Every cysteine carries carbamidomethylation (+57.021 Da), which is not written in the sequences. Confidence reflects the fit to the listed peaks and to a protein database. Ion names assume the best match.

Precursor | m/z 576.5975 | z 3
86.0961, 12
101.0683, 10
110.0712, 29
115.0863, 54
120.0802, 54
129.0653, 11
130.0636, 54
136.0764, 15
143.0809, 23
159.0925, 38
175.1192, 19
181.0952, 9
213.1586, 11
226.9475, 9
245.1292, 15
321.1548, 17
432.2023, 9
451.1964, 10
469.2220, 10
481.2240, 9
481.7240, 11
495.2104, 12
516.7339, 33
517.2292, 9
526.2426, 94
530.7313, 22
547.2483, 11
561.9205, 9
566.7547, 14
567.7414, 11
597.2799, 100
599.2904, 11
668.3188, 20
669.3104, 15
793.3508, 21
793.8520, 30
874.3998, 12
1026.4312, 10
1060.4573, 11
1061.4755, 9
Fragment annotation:
Imm-H 110.0712
a2 115.0863
Imm-F 120.0802
int AG 129.0653
Imm-Y 136.0764
b2 143.0809
Imm-W 159.0925
y1 175.1192
y2-NH3 321.1548
int FFH 432.2023
y3 469.2220
y4 526.2426
b9 2+ 530.7313
y5 597.2799
y6 668.3188
y13 2+ 793.3508
y13 2+ isotope 793.8520
y9 1026.4312
b9 1060.4573
Hits:
1) AAFFHQGDWAAGMYR	99%
Chemical formula: C80H106N22O20S
Calculated monoisotopic mass: 1726.7674 Da
Matched intensity: 67%
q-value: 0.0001
Protein: Carbohydrate ABC transporter substrate-binding protein (HFX_2896, I3R8K6)
Location: 304-318
Precursor neutral mass: 1726.771 Da

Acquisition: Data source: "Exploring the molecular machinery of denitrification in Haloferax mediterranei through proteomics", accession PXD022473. Source organism: Haloferax mediterranei ATCC 33500. The sample: strain: R-4 (ATCC 33500); material: membrane fraction (detergent micelles); genotype: wild type; treatment: anaerobic with 50 mM nitrate (denitrifying); time: 6 days anaerobic incubation; medium: 20% salt water with 0.5% yeast extract; extract: Triton X-100 solubilised membrane proteins; method: reversed-phase peptide LC, positive ESI QTOF, Auto MS/MS. Enzymatic digestion was performed using trypsin. Fragmentation was done with CID.